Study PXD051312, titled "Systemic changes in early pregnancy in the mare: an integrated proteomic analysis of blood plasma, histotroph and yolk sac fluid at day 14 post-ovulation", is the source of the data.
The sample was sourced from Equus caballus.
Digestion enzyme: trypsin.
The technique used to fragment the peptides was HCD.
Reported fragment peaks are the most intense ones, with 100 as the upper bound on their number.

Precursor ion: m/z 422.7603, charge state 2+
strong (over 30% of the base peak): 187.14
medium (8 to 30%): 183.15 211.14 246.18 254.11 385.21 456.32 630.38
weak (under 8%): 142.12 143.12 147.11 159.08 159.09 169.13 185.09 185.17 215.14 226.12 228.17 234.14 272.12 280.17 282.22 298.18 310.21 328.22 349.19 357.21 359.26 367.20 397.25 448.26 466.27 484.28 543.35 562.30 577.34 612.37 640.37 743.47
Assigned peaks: {"147.11": "y1", "246.18": "y2", "359.26": "y3", "456.32": "y4", "543.35": "y5", "630.38": "y6", "743.47": "y7", "215.14": "b2", "228.17": "y2-H2O", "612.37": "y6-H2O", "187.14": "a2", "183.15": "internal-PL-CO", "185.09": "internal-SP", "211.14": "internal-PL", "254.11": "internal-SSP-H2O", "272.12": "internal-SSP", "280.17": "internal-SPL-H2O", "298.18": "internal-SPL", "310.21": "internal-PLV", "385.21": "internal-LSSP", "397.25": "internal-SPLV"}
Assignment: TLSSPLVK (confident, 99%)
PTMs: none
Molecular formula: C38H69N9O12
Theoretical neutral mass: 843.5066 Da
Precursor mass error: -0.6 ppm
Cleavages seen: 7 of 7
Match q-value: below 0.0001